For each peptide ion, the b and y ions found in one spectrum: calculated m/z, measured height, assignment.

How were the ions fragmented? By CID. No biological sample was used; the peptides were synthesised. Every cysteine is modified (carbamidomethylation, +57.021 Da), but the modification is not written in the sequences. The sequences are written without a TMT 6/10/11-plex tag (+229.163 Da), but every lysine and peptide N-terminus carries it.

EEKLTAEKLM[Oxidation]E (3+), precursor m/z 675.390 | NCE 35
- 295.096 -> 3 "y2+"
- 359.213 -> 14 "b1+"
- 408.180 -> 3 "y3+"
- 423.260 -> 26 "b3++"
- 479.802 -> 59 "b4++"
- 488.255 -> 31 "b2+"
- 530.326 -> 100 "b5++"
- 565.845 -> 33 "b6++"
- 590.328 -> 7 "y8++"
- 630.366 -> 97 "b7++"
- 765.438 -> 21 "y4+"
- 768.957 -> 28 "y9++"
- 808.995 -> 24 "b8++"
- 833.479 -> 28 "y10++"
- 845.513 -> 3 "b3+"
- 865.537 -> 62 "b9++"
- 894.480 -> 28 "y5+"
- 939.055 -> 3 "b10++"
- 958.597 -> 3 "b4+"
- 965.518 -> 14 "y6+"
- 1059.645 -> 2 "b5+"
- 1066.565 -> 19 "y7+"
- 1130.682 -> 3 "b6+"
- 1179.649 -> 5 "y8+"

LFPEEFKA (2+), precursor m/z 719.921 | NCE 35
- 343.254 -> 46 "b1+"
- 447.313 -> 7 "y2+"
- 475.263 -> 3 "y6++"
- 490.323 -> 59 "b2+"
- 548.797 -> 6 "y7++"
- 587.375 -> 2 "b3+"
- 594.381 -> 21 "y3+"
- 675.397 -> 32 "b7++"
- 723.424 -> 6 "y4+"
- 845.461 -> 12 "b5+"
- 852.466 -> 6 "y5+"
- 949.519 -> 100 "y6+"
- 992.529 -> 4 "b6+"
- 1096.588 -> 42 "y7+"

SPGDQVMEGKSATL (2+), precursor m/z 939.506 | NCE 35
- 317.202 -> 20 "b1+"
- 414.255 -> 1 "b2+"
- 471.276 -> 4 "b3+"
- 586.303 -> 100 "b4+"
- 646.858 -> 1 "y10++"
- 704.371 -> 2 "y11++"
- 714.362 -> 17 "b5+"
- 744.400 -> 31 "b10++"
- 748.477 -> 6 "y5+"
- 781.408 -> 40 "y13++"
- 787.916 -> 31 "b11++"
- 805.498 -> 52 "y6+"
- 813.430 -> 20 "b6+"
- 823.435 -> 46 "b12++"
- 873.958 -> 61 "b13++"
- 944.471 -> 4 "b7+"
- 1065.581 -> 37 "y8+"
- 1073.513 -> 27 "b8+"
- 1130.535 -> 4 "b9+"
- 1164.650 -> 13 "y9+"
- 1292.708 -> 75 "y10+"
- 1407.735 -> 3 "y11+"
- 1464.757 -> 2 "y12+"
- 1561.809 -> 47 "y13+"

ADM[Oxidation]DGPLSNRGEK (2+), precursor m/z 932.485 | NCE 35
- 376.276 -> 5 "y1+"
- 416.234 -> 14 "b2+"
- 593.841 -> 48 "y9++"
- 678.297 -> 62 "b4+"
- 724.872 -> 29 "y11++"
- 744.851 -> 5 "b12++"
- 1186.674 -> 100 "y9+"
- 1448.736 -> 10 "y11+"

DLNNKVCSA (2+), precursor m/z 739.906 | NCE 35
- 337.118 -> 3 "y3+"
- 345.197 -> 31 "b1+"
- 436.186 -> 2 "y4+"
- 458.281 -> 13 "b2+"
- 522.316 -> 59 "b5++"
- 567.811 -> 4 "y8++"
- 572.324 -> 100 "b3+"
- 651.866 -> 83 "b7++"
- 686.367 -> 43 "b4+"
- 695.382 -> 75 "b8++"
- 793.444 -> 11 "y5+"
- 907.487 -> 12 "y6+"
- 1021.530 -> 19 "y7+"
- 1043.625 -> 8 "b5+"
- 1134.614 -> 25 "y8+"
- 1142.693 -> 5 "b6+"

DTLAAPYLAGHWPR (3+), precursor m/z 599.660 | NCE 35
- 175.119 -> 2 "y1+"
- 272.172 -> 14 "y2+"
- 298.159 -> 6 "y4++"
- 326.669 -> 4 "y5++"
- 345.197 -> 3 "b1+"
- 362.188 -> 7 "y6++"
- 418.730 -> 13 "y7++"
- 446.245 -> 3 "b2+"
- 458.251 -> 24 "y3+"
- 500.262 -> 3 "y8++"
- 548.788 -> 41 "y9++"
- 559.329 -> 9 "b3+"
- 584.307 -> 17 "y10++"
- 595.310 -> 3 "y4+"
- 630.366 -> 35 "b4+"
- 652.331 -> 54 "y5+"
- 670.364 -> 24 "b11++"
- 701.403 -> 100 "b5+"
- 723.369 -> 52 "y6+"
- 726.891 -> 2 "y13++"
- 763.404 -> 20 "b12++"
- 798.456 -> 2 "b6+"
- 811.930 -> 5 "b13++"
- 836.453 -> 23 "y7+"
- 961.519 -> 30 "b7+"
- 999.516 -> 7 "y8+"
- 1074.603 -> 3 "b8+"
- 1096.569 -> 10 "y9+"
- 1145.640 -> 3 "b9+"
- 1202.662 -> 6 "b10+"

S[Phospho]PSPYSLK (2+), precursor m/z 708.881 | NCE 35
- 376.276 -> 18 "y1+"
- 397.169 -> 32 "b1+"
- 418.758 -> 2 "y5++"
- 489.360 -> 7 "y2+"
- 510.800 -> 1 "y7++"
- 576.392 -> 10 "y3+"
- 581.253 -> 6 "b3+"
- 678.306 -> 10 "b4+"
- 739.455 -> 3 "y4+"
- 836.508 -> 37 "y5+"
- 841.369 -> 7 "b5+"
- 923.540 -> 2 "y6+"
- 928.401 -> 1 "b6+"
- 1020.593 -> 100 "y7+"
- 1041.486 -> 5 "b7+"

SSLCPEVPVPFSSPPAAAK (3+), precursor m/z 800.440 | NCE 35
- 343.724 -> 5 "y5++"
- 376.276 -> 8 "y1+"
- 392.250 -> 43 "y6++"
- 435.766 -> 2 "y7++"
- 447.313 -> 10 "y2+"
- 517.318 -> 2 "b3+"
- 518.350 -> 5 "y3+"
- 552.816 -> 2 "y9++"
- 589.387 -> 6 "y4+"
- 601.343 -> 100 "y10++"
- 650.877 -> 2 "y11++"
- 677.349 -> 15 "b4+"
- 686.440 -> 12 "y5+"
- 699.403 -> 61 "y12++"
- 748.937 -> 8 "y13++"
- 774.402 -> 16 "b5+"
- 783.493 -> 64 "y6+"
- 813.459 -> 2 "y14++"
- 861.985 -> 5 "y15++"
- 870.525 -> 11 "y7+"
- 903.444 -> 6 "b6+"
- 942.000 -> 6 "y16++"
- 957.557 -> 5 "y8+"
- 998.542 -> 3 "y17++"
- 1002.513 -> 51 "b7+"
- 1099.566 -> 1 "b8+"
- 1198.634 -> 50 "b9+"
- 1201.678 -> 13 "y10+"
- 1397.799 -> 3 "y12+"
- 1442.755 -> 3 "b11+"
- 1529.787 -> 1 "b12+"
- 1616.819 -> 10 "b13+"

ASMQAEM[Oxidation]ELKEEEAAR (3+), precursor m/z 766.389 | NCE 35
- 587.835 -> 50 "y8++"
- 725.874 -> 50 "y10++"
- 926.465 -> 50 "b12++"
- 990.987 -> 100 "b13++"
- 1061.579 -> 50 "y7+"

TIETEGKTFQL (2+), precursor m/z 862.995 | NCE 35
- 331.218 -> 7 "b1+"
- 444.302 -> 7 "b2+"
- 573.345 -> 18 "b3+"
- 609.361 -> 15 "b7++"
- 659.885 -> 20 "b8++"
- 674.392 -> 8 "b4+"
- 697.890 -> 2 "y10++"
- 733.419 -> 24 "b9++"
- 797.448 -> 100 "b10++"
- 803.435 -> 17 "b5+"
- 922.556 -> 24 "y6+"
- 1051.599 -> 7 "y7+"
- 1152.646 -> 21 "y8+"
- 1217.714 -> 2 "b7+"
- 1281.689 -> 12 "y9+"
- 1394.773 -> 9 "y10+"
- 1465.830 -> 1 "b9+"